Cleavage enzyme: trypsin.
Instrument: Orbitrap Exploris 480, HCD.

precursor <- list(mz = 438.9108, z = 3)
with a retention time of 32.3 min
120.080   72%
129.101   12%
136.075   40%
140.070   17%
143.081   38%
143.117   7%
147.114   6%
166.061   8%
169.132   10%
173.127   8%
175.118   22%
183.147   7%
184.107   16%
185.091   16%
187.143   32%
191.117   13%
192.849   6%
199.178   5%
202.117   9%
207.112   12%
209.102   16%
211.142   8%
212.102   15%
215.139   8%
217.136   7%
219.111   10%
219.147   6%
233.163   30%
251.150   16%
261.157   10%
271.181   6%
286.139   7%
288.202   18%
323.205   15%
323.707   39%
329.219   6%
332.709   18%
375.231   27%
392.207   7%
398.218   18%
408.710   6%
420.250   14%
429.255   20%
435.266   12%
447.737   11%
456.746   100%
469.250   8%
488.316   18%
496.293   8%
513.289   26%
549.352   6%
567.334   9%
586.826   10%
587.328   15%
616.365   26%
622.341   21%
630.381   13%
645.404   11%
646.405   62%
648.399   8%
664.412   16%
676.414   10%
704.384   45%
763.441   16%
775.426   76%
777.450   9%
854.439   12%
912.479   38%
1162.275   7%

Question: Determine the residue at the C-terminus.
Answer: Arginine (R)

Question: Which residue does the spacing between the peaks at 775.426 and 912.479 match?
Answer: Gap 137.053: histidine (H), residue mass 137.059.

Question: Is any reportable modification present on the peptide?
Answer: No, none.

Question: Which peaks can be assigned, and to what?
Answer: 175.118 (y1 +R), 288.202 (y2 +L), 375.231 (y3 +S), 488.316 (y4 +I), 704.384 (y6 +SE), 775.426 (y7 +A), 912.479 (y8 +H), 456.746 (y8++), 513.289 (y9++ +I), 586.826 (y10++ +F), 622.341 (y11++ +A), 143.081 (b2 +AA), 447.737 (y8-H2O++), 191.117 (AF-CO internal), 209.102 (HA internal), 219.111 (AF internal), 233.163 (FI-CO internal), 251.150 (IH internal), 261.157 (FI internal), 398.218 (FIH internal), 469.250 (AFIH internal), 120.080 (immonium F)

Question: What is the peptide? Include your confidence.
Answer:
1. AAFIHASEISLR (prob. 99%)